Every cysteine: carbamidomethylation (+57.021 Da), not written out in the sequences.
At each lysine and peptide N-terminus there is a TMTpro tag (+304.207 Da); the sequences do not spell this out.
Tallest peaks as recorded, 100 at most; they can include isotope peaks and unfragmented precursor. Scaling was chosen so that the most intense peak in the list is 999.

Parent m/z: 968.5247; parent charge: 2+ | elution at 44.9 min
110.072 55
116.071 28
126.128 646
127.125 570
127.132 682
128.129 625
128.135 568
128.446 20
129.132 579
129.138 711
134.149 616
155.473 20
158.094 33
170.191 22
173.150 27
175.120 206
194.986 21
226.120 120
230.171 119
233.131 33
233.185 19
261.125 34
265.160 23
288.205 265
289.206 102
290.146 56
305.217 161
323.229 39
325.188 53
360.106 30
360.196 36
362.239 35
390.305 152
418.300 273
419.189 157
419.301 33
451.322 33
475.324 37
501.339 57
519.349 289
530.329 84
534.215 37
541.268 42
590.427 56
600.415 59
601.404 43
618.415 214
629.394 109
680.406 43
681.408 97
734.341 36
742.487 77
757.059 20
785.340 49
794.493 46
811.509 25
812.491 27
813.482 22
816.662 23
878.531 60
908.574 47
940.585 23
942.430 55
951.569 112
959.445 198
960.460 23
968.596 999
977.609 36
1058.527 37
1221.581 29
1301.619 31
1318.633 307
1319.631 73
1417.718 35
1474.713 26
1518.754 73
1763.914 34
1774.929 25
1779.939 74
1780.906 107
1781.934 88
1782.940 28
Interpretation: LTVPYVPQVTDEDR
Conf.: 0.99
Modified residues: only the fixed ones | Elemental formula: C80[13C]7H139N19[15N]2O28 | Theoretical neutral mass: 1935.0274 Da | Precursor error: +3.8 ppm | Share of listed intensity explained: 72% | Backbone bonds with an ion: 11 of 13 | Neutral mass: 1935.035 Da
Assignments:
| m/z | ion |
|---|---|
| 126.13 | reporter ion |
| 127.13 | reporter ion |
| 127.13 | reporter ion |
| 128.13 | reporter ion |
| 128.14 | reporter ion |
| 129.13 | reporter ion |
| 129.14 | reporter ion |
| 134.15 | reporter ion |
| 158.09 | y1-17 |
| 175.12 | y1 |
| 226.12 | int(PQ) |
| 233.13 | int(PY-28) |
| 261.13 | int(PY) |
| 290.15 | y2 |
| 305.22 | whole tag |
| 325.19 | int(VPQ) |
| 360.11 | int(DED) |
| 360.20 | int(VPY) |
| 390.31 | a1 |
| 418.30 | b1 |
| 419.19 | y3 |
| 419.30 | b1 isotope |
| 501.34 | b2-18 |
| 519.35 | b2 |
| 534.22 | y4 |
| 541.27 | int(PQVTD) |
| 590.43 | a3 |
| 600.42 | b3-18 |
| 618.42 | b3 |
| 734.34 | y6 |
| 878.53 | b5 |
| 942.43 | y8-17 |
| 959.45 | y8 |
| 977.61 | b6 |
| 1058.53 | y9 |
| 1221.58 | y10 |
| 1301.62 | y11-17 |
| 1318.63 | y11 |
| 1319.63 | y11 isotope |
| 1417.72 | y12 |
| 1518.75 | y13 |

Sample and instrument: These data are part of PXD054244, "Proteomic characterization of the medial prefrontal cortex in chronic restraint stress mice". The sample was obtained from Mus musculus. Conditions of this sample: material: medial prefrontal cortex. Protease used: trypsin. Tandem mass spectra were obtained on Orbitrap Fusion Lumos.